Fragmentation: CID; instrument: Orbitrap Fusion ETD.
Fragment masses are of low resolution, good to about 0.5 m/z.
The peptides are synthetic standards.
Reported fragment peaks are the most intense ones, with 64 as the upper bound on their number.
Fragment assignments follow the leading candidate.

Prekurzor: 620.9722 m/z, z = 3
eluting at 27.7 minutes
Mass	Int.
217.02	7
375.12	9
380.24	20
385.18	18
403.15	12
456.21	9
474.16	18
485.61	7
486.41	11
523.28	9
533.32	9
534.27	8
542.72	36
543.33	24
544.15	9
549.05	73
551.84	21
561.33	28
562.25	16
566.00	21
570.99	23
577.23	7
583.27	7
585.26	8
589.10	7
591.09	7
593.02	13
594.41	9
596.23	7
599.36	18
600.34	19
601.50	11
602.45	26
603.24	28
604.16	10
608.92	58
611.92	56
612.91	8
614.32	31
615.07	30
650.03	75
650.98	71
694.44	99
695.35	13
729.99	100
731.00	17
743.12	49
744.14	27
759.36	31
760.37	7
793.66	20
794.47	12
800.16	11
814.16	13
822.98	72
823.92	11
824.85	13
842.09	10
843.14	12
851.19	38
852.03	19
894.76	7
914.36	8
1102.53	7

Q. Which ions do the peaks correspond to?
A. 759.36: y7, 380.24: y7²⁺, 566.00: y10²⁺ +RSQ, 694.44: y13²⁺ +SGI, 729.99: y14²⁺ +A, 822.98: y15²⁺ +W, 549.05: y15³⁺, 217.02: b2 +DT, 403.15: b3 +W, 474.16: b4 +A, 561.33: b5 +S, 1102.53: b10, 551.84: b10²⁺, 385.18: b3-H2O, 456.21: b4-H2O, 542.72: b10-H2O²⁺, 375.12: a3, 600.34: b11²⁺ or b6-H2O, 615.07: p-H2O³⁺, 760.37: y7 isotope

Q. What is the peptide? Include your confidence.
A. DTWASGIRSQPQGC[Carbamidomethyl]LGK (confidence 99%)

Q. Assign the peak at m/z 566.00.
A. The ion y10²⁺ gives the peak at m/z 566.00; it corresponds to the last 10 residues (RSQPQGCLGK), charge 2+.